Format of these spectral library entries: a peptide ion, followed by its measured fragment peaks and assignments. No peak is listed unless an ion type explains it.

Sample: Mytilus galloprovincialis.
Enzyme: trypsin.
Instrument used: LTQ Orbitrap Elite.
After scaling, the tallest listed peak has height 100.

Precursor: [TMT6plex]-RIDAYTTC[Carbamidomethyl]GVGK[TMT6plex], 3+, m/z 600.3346
136.076 60 Imm-Y
230.170 70 cleaved tag
376.274 26 y1
433.297 100 y2
532.365 25 y3
589.387 89 y4
597.352 26 b3-17
614.384 31 b3
668.393 19 b4-17
685.418 24 b4
749.417 47 y5
831.461 28 b5-17
850.464 24 y6
931.517 37 b6-18
Conf.: 99%

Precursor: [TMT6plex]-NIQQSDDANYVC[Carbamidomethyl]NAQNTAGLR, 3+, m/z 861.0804
133.043 7 Imm-C(cam)
136.076 40 Imm-Y
175.119 11 y1
216.098 5 internal-QS
230.170 6 cleaved tag
344.214 22 b1
345.224 5 y3
416.263 6 y4
429.302 11 a2
457.296 28 b2
585.356 57 b3
713.415 37 b4
759.411 16 y7
830.445 22 y8
915.469 18 b6
944.493 25 y9
1030.498 60 b7
1101.532 32 b8
1104.521 100 y10
1203.583 26 y11
1215.576 72 b9
1378.638 18 b10
Conf.: 99%

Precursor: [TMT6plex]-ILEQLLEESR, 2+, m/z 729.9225
101.071 12 Imm-Q
158.092 11 y1-17
175.119 31 y1
230.170 76 cleaved tag
262.151 34 y2
315.259 32 a1
343.254 30 b1
484.276 13 internal-LEQL
585.377 32 b3
713.436 52 b4
826.522 53 b5
874.459 29 y7
1003.505 28 y8
1116.579 100 y9
Conf.: 99%

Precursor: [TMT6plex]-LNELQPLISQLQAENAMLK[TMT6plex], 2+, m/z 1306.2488
101.071 3 Imm-Q
183.148 7 internal-PL-28
211.143 9 internal-PL
216.097 5 internal-SQ
230.170 57 cleaved tag
242.149 4 internal-LQ
244.091 6 internal-NE
315.258 11 a1
324.227 4 internal-PLI
329.180 5 internal-ISQ
343.254 18 b1
376.274 20 y1
429.300 6 a2
452.282 4 internal-LQPL
457.296 16 b2
489.359 23 y2
539.320 5 internal-PLISQ
558.344 37 a3
586.338 86 b3
620.398 23 y3
671.427 20 a4
691.433 13 y4
699.423 77 b4
799.485 34 a5
805.479 18 y5
810.453 5 b5-17
827.481 100 b5
924.536 7 b6
934.520 9 y6
1005.550 18 y7
1037.620 40 b7
1133.610 17 y8
1150.703 17 b8
1237.720 10 b9
1246.684 10 y9
1347.778 6 b10-18
1461.779 27 y11
Conf.: 99%